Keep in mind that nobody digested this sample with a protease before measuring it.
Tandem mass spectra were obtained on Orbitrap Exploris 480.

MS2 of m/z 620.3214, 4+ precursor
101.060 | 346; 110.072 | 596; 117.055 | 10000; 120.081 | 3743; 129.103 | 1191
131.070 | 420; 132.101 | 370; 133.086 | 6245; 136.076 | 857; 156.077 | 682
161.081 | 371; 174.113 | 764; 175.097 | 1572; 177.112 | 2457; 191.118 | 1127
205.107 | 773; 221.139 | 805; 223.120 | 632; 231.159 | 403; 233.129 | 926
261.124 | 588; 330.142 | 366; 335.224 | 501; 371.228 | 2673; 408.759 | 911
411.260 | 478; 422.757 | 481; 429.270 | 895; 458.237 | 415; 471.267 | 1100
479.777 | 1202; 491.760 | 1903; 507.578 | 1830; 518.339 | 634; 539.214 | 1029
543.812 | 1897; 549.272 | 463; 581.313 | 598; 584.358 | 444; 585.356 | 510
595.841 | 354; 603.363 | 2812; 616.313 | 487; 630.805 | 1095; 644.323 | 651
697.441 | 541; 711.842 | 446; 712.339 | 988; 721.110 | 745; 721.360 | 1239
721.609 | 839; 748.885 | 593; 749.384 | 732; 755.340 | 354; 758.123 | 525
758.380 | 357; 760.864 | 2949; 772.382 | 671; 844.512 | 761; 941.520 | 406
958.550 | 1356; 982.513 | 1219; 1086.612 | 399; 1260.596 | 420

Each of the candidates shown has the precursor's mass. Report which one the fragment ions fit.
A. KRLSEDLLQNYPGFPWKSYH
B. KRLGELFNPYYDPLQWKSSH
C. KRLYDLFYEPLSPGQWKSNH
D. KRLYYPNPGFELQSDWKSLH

B.

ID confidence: 99%
Matched peaks:
120.08,imm F
760.86,y(12)(2+)
491.76,y(8)(2+)
507.58,y(12)(3+)
958.55,b(8)
982.51,y(8)
479.78,b(8)(2+)
471.27,b(8)-NH3(2+)
630.81,y(10)(2+)
539.21,int PYYD
712.34,y(11)(2+)
136.08,imm Y
844.51,b(7)
749.38,b(12)(2+)+i
156.08,y(1)
772.38,y(6)
644.32,y(5)
110.07,imm H
748.89,b(12)(2+)
697.44,b(6)
422.76,b(7)(2+)
549.27,y(9)(2+)
584.36,b(5)
1260.60,y(10)
458.24,y(4)
941.52,b(8)-NH3
330.14,y(3)
755.34,y(6)-NH3